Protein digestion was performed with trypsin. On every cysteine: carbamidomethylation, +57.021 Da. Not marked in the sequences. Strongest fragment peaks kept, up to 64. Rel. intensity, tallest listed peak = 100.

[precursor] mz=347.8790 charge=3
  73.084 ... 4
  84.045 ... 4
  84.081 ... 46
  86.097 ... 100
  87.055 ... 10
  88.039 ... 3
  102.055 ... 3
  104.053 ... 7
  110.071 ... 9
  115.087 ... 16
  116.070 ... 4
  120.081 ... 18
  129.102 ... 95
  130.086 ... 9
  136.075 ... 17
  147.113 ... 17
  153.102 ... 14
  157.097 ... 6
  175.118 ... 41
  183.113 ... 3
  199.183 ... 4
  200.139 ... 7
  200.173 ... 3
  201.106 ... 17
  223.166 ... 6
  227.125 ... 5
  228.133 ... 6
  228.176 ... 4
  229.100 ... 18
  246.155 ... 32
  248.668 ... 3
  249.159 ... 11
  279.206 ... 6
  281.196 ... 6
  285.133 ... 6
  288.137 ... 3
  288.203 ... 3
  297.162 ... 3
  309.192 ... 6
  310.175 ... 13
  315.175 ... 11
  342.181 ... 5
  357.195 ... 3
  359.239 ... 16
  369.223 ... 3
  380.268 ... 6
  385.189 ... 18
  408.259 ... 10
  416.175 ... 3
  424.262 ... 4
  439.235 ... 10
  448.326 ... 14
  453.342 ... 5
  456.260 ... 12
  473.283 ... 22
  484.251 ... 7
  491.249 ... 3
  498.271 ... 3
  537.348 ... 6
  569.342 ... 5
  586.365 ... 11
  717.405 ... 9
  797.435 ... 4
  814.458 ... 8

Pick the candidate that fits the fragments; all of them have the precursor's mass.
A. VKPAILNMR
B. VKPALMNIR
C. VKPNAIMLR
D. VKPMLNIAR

Candidate D.

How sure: 99%
What each peak is: {"175.118": "y1", "246.155": "y2", "359.239": "y3", "473.283": "y4", "586.365": "y5", "717.405": "y6", "814.458": "y7", "456.260": "b4", "569.342": "b5", "797.435": "y7-NH3", "439.235": "b4-NH3", "200.173": "a2", "342.181": "int PML", "357.195": "int KPM", "84.081": "imm(K-NH3)", "86.097": "imm(L/I)", "87.055": "imm(N)", "104.053": "imm(M)"}